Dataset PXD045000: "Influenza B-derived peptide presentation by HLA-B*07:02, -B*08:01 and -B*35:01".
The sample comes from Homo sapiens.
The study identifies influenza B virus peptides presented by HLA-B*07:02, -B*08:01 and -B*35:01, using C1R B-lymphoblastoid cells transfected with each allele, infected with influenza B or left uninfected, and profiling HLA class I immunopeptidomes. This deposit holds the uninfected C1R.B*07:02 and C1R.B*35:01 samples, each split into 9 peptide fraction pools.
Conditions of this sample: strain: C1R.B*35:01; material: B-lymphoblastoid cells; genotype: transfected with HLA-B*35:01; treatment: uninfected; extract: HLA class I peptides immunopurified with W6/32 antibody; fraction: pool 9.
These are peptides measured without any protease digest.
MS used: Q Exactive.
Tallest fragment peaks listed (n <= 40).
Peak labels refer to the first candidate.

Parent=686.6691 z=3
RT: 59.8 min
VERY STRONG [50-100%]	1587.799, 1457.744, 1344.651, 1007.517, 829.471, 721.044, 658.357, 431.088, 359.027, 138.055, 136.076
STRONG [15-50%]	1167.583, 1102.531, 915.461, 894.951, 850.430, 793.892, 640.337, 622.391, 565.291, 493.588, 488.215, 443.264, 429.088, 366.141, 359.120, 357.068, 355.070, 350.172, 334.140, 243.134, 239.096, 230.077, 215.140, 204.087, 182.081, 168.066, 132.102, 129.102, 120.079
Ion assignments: imm. F at 120.08; y1 at 132.10; imm. Y at 136.08; b2 at 230.08; b3 at 359.12; y13++ at 793.89; y14++ at 850.43; y9 at 1102.53; y10-CH4SO at 1167.58; y11 at 1344.65; y12 at 1457.74
Match: NDELEIIEGM[+15.9949]KFDRGYI
ID confidence: fairly high
Competing matches: -
Modified residues: oxidation on M10 | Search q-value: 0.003 | Protein match: 60 kDa heat shock protein, mitochondrial (HSPD1, P10809) | Position in protein: 208-224 | Species: Homo sapiens